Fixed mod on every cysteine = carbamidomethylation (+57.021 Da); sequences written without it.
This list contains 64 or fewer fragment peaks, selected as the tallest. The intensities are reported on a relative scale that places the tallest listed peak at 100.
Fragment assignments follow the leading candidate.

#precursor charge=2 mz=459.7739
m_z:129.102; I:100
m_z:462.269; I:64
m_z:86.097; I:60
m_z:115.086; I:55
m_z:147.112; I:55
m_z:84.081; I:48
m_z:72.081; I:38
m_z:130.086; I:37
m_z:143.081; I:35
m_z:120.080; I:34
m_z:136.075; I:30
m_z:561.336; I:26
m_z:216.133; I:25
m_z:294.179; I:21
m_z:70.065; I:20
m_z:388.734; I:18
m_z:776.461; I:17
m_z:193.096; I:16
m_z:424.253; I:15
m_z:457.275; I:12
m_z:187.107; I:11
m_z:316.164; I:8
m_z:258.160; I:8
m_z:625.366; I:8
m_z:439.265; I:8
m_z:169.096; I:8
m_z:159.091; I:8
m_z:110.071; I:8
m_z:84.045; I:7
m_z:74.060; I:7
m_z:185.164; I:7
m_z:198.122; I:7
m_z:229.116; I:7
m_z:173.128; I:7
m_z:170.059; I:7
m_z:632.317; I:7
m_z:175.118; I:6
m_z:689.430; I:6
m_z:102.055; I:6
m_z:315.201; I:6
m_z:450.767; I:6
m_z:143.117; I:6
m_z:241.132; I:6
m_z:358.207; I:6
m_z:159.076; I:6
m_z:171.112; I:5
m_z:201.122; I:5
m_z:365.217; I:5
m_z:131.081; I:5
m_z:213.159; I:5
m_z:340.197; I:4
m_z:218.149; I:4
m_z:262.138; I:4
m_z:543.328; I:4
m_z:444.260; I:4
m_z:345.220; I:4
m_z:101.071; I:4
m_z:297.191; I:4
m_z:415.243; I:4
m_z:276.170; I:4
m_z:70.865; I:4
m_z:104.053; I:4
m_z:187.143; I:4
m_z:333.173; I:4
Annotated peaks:
| m/z | ion |
|---|---|
| 147.112 | y1+ |
| 294.179 | y2+ |
| 365.217 | y3+ |
| 462.269 | y4+ |
| 561.336 | y5+ |
| 689.430 | y6+ |
| 345.220 | y6++ |
| 776.461 | y7+ |
| 388.734 | y7++ |
| 424.253 | y8++ |
| 143.081 | b2+ |
| 358.207 | b4+ |
| 457.275 | b5+ |
| 625.366 | b7+ |
| 129.102 | y1-H2O+ |
| 130.086 | y1-NH3+ |
| 276.170 | y2-H2O+ |
| 444.260 | y4-H2O+ |
| 415.243 | y8-H2O++ |
| 340.197 | b4-H2O+ |
| 439.265 | b5-H2O+ |
| 115.086 | a2+ |
| 450.767 | precursor-H2O++ |
| 131.081 | AS-CO internal |
| 159.076 | AS internal |
| 169.096 | PA internal |
| 198.122 | SK-H2O internal |
| 216.133 | SK internal |
| 297.191 | SKV-H2O internal |
| 315.201 | SKV internal |
| 316.164 | PAF internal |
| 70.065 | P immonium |
| 72.081 | V immonium |
| 84.081 | K-NH3 immonium |
| 120.080 | F immonium |
First choice: AASKVPAFK (0.99)
Mods: none | Calculated monoisotopic mass: 917.5335 Da | Mass error: -0.2 ppm | Share of listed intensity explained: 74% | Backbone bonds with an ion: 8 of 8 | Termini: one end was not made by the enzyme | Order not fixed by the main ion series: none

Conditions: Conditions of this sample: organism: Homo sapiens; material: dental calculus (archaeological). Proteins were digested with trypsin. The fragmentation method was HCD, and the measurements were made on Q Exactive Plus.